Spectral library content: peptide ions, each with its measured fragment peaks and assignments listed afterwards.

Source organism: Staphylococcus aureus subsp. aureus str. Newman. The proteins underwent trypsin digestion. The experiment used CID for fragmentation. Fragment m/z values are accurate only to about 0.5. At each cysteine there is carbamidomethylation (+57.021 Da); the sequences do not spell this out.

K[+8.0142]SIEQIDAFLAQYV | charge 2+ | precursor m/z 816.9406
281.11  7
391.25  6 "y3-H2O"
409.25  6 "y3"
480.35  4 "y4"
577.46  11 "b5-NH3"
593.38  10 "y5"
594.46  6 "b5"
603.80  4
612.83  17 "b11^2"
620.56  4
628.81  4
667.99  4
671.69  4
676.83  32 "b12^2"
692.99  7
694.28  4
701.81  24
702.57  4
706.65  5
707.56  23 "b6"
735.79  8
740.58  13 "y6"
744.56  8
749.47  14 "b13-H2O^2"
750.14  6
758.41  100 "b13^2"
798.79  5
799.67  4
893.62  17 "b8"
926.60  6 "y8"
960.62  5
1039.67  8 "y9"
1040.65  33 "b9"
1069.45  4
1073.40  4
1152.96  4
1153.78  32 "b10"
1224.71  30 "b11"
1351.94  4
1352.87  34 "b12"
Confidence: confident, 99%

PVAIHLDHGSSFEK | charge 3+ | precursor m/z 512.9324
169.08  4 "a2"
197.06  4 "b2"
268.13  3 "b3"
373.65  3 "b7^2"
381.27  2 "b4"
396.33  7 "y7^2"
428.43  3
442.19  2
453.89  2
468.34  3
480.75  2
485.29  2
494.32  5
495.26  5
501.06  3
501.86  2
503.43  5
557.68  2
560.62  2
570.12  4
578.99  11 "y10^2"
598.12  2
617.41  3
626.68  2
631.55  3
635.53  11 "y11^2"
638.66  2
653.65  2
654.34  4 "y6"
662.05  12 "y12-H2O^2"
671.07  100 "y12^2"
672.04  2
686.79  2
687.43  2
696.07  8 "b13^2"
711.60  3
720.56  21 "y13^2"
746.43  3 "b7"
791.50  3 "y7"
906.48  3 "y8"
Confidence: confident, 99%